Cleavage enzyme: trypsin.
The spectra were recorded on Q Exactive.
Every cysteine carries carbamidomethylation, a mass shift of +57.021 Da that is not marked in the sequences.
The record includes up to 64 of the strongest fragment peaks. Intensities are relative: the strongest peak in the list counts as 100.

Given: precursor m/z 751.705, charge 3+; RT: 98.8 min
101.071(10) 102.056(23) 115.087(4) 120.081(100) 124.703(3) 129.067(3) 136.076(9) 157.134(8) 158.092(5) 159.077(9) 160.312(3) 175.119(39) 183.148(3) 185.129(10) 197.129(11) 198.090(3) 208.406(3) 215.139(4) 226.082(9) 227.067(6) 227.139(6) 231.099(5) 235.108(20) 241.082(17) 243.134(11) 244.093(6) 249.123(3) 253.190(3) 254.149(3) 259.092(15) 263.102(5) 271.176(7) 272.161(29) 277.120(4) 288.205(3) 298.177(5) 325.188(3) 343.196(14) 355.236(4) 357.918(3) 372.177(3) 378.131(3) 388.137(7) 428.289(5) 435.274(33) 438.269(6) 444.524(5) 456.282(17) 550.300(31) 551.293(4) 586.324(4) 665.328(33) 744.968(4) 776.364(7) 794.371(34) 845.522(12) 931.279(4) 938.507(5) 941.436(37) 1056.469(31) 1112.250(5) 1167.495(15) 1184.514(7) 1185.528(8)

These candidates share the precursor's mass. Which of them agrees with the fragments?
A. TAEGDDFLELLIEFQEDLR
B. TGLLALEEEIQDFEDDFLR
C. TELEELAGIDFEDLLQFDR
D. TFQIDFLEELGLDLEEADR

B
Matched b and y ion counts: 2 for A, 12 for B, 2 for C and 2 for D.

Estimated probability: 0.95
Ions assigned:
Q immonium	101.071
E immonium	102.056
F immonium	120.081
int LA-CO	157.134
y1-NH3	158.092
b2	159.077
y1	175.119
int LA	185.129
int LE-CO	215.139
int EE-CO	231.099
int DF-CO	235.108
int EE-H2O	241.082
int LE	243.134
int QD	244.093
int FE-CO	249.123
b3-H2O	254.149
int EE	259.092
int DF	263.102
y2-NH3	271.176
b3	272.161
int FE	277.120
y2	288.205
int GLLA	355.236
int LEE	372.177
int DDF	378.131
int EEE	388.137
a5	428.289
y3	435.274
b5-H2O	438.269
b5	456.282
y4	550.300
y5	665.328
y6-H2O	776.364
y6	794.371
y7	941.436
y8	1056.469
y9-NH3	1167.495
y9	1184.514